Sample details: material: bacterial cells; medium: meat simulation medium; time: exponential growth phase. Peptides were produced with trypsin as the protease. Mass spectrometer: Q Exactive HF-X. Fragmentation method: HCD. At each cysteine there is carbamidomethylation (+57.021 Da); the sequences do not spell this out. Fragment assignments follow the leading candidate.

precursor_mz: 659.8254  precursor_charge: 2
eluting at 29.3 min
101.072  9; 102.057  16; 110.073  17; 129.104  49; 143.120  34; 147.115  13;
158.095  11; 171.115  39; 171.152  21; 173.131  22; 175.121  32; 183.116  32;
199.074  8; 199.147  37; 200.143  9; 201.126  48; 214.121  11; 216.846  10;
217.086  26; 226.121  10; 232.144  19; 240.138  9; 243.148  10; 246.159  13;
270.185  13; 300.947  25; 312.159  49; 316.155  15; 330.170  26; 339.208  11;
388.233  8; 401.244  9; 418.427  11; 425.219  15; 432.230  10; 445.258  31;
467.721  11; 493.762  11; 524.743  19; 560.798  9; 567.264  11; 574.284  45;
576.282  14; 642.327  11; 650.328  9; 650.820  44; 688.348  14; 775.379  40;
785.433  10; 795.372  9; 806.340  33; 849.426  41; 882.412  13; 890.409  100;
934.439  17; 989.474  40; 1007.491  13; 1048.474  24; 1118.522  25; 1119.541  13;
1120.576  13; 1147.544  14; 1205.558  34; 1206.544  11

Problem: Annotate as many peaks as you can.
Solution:
  102.06 imm(E)
  158.10 y1-NH3+
  173.13 a2+
  175.12 y1+
  183.12 b2-H2O+
  199.07 internal SE-H2O
  201.13 b2+
  214.12 internal GGV
  217.09 internal SE
  232.14 y2+
  312.16 b3-H2O+
  316.16 internal SEV
  330.17 b3+
  388.23 y4+
  445.26 y5+
  650.82 p-H2O++
  688.35 y7+
  775.38 y8+
  890.41 y9+
  989.47 y10+
  1118.52 y11+
  1205.56 y12+

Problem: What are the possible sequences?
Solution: ISEVDSNEGGVGR, confident, 99%